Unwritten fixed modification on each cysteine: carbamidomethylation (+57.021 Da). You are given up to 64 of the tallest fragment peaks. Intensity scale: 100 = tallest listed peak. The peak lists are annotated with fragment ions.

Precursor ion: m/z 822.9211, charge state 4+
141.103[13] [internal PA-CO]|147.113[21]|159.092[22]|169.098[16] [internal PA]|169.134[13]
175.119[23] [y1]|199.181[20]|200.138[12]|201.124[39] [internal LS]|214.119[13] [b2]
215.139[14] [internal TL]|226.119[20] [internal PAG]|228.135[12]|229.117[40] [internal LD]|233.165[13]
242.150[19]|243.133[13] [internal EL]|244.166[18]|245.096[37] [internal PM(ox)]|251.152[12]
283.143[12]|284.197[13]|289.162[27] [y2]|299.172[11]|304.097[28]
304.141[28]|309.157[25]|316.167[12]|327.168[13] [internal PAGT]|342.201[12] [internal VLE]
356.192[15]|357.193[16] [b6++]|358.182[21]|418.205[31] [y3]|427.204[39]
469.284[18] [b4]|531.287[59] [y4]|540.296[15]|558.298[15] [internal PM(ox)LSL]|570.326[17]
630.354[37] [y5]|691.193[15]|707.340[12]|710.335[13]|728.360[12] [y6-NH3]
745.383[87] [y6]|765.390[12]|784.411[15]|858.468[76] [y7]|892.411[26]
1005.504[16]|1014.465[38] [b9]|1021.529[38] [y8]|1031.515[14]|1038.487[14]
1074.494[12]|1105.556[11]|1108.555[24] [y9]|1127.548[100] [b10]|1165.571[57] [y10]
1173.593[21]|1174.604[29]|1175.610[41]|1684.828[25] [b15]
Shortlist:
1. VNVRPM(ox)DGELPM(ox)LSLPAGTLGSYLDVLENR 99%
Formula: C142H234N38O47S2
Calculated monoisotopic mass: 3287.6530 Da
Precursor error: +0.7 ppm
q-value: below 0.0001
Protein match: FRAS1-related extracellular matrix protein 2 (FREM2, F1MFH3)
Position in protein: 931-960
Observed mass: 3287.655 Da

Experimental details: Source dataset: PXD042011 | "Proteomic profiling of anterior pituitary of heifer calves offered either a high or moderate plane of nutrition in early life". The material is from Bos taurus. Recorded for this sample: material: anterior pituitary; time: 21 weeks of age. Proteins were digested with trypsin. The instrument in this experiment was Q Exactive HF; ions were fragmented by HCD.